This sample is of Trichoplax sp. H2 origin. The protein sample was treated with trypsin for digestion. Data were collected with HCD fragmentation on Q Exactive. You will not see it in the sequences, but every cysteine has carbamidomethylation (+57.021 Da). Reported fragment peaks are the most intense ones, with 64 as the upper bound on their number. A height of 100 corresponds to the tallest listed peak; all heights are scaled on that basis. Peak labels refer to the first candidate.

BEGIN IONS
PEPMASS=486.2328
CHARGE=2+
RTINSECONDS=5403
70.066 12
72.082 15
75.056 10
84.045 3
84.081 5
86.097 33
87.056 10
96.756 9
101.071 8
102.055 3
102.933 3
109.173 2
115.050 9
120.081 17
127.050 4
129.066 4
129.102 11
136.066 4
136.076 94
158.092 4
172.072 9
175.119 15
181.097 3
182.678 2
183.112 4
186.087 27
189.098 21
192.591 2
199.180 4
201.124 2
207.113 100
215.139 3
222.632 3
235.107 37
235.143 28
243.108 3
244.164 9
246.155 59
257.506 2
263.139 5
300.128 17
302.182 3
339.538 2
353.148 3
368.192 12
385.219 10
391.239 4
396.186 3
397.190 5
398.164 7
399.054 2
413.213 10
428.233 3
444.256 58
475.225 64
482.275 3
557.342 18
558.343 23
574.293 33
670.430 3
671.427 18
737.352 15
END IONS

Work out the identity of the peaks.
175.119: y1 +R
246.155: y2 +A
475.225: y5 +GGD
574.293: y6 +V
737.352: y7 +Y
235.107: b2 +SF
158.092: y1-17
207.113: a2
235.143: internal YV-28
263.139: internal YV
72.082: immonium V
120.081: immonium F
136.076: immonium Y

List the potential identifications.
SFYVGGDAR, 99%
Likely also present: GGGQIIPTAR (2+, m/z 485.28): b2 115.050, b3 172.072, b4 300.128, b5 413.213, y4 444.256, y5 557.342